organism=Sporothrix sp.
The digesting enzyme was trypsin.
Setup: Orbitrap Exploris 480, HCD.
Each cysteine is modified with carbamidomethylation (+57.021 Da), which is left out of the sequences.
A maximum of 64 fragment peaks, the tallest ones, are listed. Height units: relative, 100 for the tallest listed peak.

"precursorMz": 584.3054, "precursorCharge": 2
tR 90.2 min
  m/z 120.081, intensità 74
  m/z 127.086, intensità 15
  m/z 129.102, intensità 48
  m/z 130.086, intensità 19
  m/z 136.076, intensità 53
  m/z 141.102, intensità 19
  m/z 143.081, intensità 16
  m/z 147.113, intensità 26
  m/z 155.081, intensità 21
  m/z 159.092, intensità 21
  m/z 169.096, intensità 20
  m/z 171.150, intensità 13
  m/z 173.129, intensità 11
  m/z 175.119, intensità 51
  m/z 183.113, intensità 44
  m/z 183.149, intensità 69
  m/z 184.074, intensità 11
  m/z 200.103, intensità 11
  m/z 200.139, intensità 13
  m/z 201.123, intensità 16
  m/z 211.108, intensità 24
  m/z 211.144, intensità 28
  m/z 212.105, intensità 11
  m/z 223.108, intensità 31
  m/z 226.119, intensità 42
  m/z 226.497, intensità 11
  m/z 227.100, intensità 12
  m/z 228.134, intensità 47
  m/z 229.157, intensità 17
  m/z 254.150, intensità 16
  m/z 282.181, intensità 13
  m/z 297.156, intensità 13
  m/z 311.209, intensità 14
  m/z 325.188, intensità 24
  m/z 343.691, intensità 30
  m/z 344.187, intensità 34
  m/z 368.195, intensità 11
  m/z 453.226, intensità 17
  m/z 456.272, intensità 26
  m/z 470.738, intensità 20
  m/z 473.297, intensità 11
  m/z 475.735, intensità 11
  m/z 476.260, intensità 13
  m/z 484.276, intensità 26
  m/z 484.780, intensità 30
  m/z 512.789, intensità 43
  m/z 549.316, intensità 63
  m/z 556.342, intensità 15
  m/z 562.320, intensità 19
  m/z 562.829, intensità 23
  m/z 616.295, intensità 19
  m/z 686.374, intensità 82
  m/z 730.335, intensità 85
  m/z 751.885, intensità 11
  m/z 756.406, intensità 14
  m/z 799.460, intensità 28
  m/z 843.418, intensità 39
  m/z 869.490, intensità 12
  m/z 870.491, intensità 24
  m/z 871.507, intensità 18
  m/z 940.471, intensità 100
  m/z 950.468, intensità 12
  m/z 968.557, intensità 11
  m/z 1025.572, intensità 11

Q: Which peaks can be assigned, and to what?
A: y1 +R (175.119); y3 +MF (453.226); y4 +Y (616.295); y5 +N (730.335); y6 +L (843.418); y7 +P (940.471); y7++ (470.738); b2 +LN (228.134); b3 +P (325.188); b2-NH3 (211.108); a2 (200.139); imm(F) (120.081); imm(Y) (136.076)

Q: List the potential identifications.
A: LNPLNYMFR (prob. 0.99)

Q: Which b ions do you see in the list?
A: b2 and b3.

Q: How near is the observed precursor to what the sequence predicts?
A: Taking 584.3026 as the calculated m/z, the error equals +4.8 ppm.